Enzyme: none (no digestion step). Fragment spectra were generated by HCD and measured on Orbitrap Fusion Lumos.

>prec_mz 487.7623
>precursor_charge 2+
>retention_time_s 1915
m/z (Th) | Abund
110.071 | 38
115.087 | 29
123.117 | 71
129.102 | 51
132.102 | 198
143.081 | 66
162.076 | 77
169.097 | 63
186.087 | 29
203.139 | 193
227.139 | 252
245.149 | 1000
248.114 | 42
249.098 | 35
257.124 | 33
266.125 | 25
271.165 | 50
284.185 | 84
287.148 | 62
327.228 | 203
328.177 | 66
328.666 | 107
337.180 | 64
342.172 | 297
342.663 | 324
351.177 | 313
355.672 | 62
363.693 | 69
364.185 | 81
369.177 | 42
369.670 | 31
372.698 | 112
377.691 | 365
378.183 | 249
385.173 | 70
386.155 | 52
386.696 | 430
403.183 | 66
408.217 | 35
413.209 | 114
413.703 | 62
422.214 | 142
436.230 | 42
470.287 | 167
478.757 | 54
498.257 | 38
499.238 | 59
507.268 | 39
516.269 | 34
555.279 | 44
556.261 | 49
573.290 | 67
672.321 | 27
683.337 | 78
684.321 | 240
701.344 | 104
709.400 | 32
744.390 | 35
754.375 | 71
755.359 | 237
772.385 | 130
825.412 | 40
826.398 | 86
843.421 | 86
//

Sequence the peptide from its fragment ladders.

A neutral mass of 973.510 Da follows from the precursor at m/z 487.7623 with charge 2+.

The y series is read from the C-terminus and starts from water plus a proton (19.018):
y1 132.102: +113.084 = L/I
y2 203.139: +71.037 = A
y? 709.400: +506.261 = a stretch of undetermined residues
Final y -> MH+: 265.12 = a gap that could be H + Q

In the b series, reading runs from the N-terminus and begins at a proton (1.007):
b2 266.125: +265.118 = a gap that could be H + Q
b3 403.183: +137.058 = H
b4 516.269: +113.086 = L/I
b5 573.290: +57.021 = G
b6 701.344: +128.054 = Q
b7 772.385: +71.041 = A
b8 843.421: +71.036 = A
Last b -> MH+ - H2O (whole peptide): 113.09 = L/I

These steps get as far as [265.118 Da]HLGQAAL, leaving the gaps open. L stands for leucine or isoleucine, which have the same mass.

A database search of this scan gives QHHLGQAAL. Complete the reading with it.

265.118: QH, 265.117 by calculation
Whole peptide: calculated 973.509 Da, measured 973.510.

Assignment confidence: confident, 99%
Peak identities:
mz,ion
110.071,imm. H
115.087,internal AA-28
132.102,y(1)
143.081,internal AA
186.087,internal GQ
203.139,y(2)
248.114,b(2)-18
249.098,b(2)-17
257.124,internal GQA
266.125,b(2)
287.148,b(5)^2
342.172,b(6)-18^2
342.663,b(6)-17^2
351.177,b(6)^2
377.691,b(7)-18^2
378.183,b(7)-17^2
385.173,b(3)-18
386.155,b(3)-17
386.696,b(7)^2
403.183,b(3)
413.209,b(8)-18^2
413.703,b(8)-17^2
422.214,b(8)^2
436.230,internal HLGQ
478.757,precursor-18^2
498.257,b(4)-18
499.238,b(4)-17
516.269,b(4)
555.279,b(5)-18
556.261,b(5)-17
573.290,b(5)
683.337,b(6)-18
684.321,b(6)-17
701.344,b(6)
709.400,y(7)
744.390,a(7)
754.375,b(7)-18
755.359,b(7)-17
772.385,b(7)
825.412,b(8)-18
826.398,b(8)-17
843.421,b(8)